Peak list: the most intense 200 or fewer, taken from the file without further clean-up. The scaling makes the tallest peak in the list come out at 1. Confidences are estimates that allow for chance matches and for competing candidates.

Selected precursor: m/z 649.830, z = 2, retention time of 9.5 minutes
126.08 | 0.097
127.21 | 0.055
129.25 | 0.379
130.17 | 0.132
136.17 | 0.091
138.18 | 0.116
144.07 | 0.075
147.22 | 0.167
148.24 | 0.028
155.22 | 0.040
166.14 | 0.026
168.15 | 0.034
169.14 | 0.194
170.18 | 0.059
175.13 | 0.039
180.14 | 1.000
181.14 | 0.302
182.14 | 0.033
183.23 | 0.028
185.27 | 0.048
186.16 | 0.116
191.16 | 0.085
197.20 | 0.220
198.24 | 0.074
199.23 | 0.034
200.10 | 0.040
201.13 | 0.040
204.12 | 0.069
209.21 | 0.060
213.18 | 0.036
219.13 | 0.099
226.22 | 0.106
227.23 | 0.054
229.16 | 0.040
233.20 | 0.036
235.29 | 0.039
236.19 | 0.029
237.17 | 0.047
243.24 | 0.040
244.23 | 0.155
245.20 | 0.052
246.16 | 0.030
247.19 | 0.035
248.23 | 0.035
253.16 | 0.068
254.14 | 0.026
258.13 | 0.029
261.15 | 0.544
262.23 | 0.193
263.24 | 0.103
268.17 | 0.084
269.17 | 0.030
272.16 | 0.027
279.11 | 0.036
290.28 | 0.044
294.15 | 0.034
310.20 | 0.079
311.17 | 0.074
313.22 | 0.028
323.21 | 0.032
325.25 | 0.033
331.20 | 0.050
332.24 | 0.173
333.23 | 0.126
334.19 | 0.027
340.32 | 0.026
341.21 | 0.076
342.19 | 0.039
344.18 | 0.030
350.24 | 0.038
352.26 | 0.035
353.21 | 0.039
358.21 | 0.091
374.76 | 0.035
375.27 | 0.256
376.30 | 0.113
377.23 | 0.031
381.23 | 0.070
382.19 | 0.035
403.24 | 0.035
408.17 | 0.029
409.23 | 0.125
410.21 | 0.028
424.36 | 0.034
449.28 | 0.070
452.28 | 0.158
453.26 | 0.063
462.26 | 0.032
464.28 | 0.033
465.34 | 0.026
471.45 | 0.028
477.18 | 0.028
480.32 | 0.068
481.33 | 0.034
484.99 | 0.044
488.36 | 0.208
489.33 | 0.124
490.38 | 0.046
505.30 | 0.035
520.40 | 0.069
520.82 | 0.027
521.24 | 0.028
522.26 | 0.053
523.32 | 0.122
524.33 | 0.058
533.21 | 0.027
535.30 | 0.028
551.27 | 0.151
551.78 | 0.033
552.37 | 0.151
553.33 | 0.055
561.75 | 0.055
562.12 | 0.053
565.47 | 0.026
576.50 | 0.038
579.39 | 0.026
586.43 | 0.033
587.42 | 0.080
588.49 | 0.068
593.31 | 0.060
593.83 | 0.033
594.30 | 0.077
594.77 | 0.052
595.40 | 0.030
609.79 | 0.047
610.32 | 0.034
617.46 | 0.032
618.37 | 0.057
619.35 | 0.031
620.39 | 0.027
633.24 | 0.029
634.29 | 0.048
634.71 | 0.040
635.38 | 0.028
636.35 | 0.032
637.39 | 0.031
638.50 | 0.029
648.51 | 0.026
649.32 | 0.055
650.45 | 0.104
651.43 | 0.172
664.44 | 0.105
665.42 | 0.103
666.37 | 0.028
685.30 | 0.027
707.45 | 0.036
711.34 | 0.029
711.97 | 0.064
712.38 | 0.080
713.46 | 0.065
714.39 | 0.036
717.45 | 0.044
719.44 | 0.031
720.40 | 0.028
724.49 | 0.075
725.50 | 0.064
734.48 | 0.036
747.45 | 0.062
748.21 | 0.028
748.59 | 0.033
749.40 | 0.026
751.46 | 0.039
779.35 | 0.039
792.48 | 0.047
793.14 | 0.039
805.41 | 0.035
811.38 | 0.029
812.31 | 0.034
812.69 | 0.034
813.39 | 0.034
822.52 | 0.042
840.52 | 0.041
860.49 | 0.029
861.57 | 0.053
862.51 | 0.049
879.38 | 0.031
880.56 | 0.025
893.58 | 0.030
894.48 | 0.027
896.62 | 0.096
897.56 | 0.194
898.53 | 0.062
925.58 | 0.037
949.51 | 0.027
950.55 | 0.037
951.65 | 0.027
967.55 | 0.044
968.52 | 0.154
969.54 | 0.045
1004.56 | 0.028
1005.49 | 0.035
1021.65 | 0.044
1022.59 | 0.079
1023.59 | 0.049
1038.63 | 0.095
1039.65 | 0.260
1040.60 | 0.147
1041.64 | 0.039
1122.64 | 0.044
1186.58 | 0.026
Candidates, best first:
  IM(ox)AAGDHVINNK (prob. 0.99)
PTMs: oxidation on M2; Bond coverage: 8 of 11; From protein: RNA-binding protein squid isoform X1 (LOC408936, A0A7M7R4Y7); Protein's organism: Apis mellifera
What each peak is: 261.15: b2 or y2 | 129.25: y1-H2O | 375.27: y3 | 488.36: y4 | 332.24: b3 | 147.22: y1 | 244.23: y2-NH3 | 896.62: y8 | 1038.63: y10 | 358.21: y3-NH3 | 587.42: y5 | 712.38: b7 | 724.49: y6 | 967.55: y9 | 233.20: a2 | 403.24: b4 | 811.38: b8 | 949.51: y9-H2O

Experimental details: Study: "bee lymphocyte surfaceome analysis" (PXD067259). This sample is of Apis mellifera origin. Experimental condition: material: hemocytes; extract: cell-surface tryptic shaving peptides. Digestion was done with trypsin. Acquired on Orbitrap Exploris 240 with HCD. Low-resolution MS/MS; allow 0.5 m/z on fragment masses.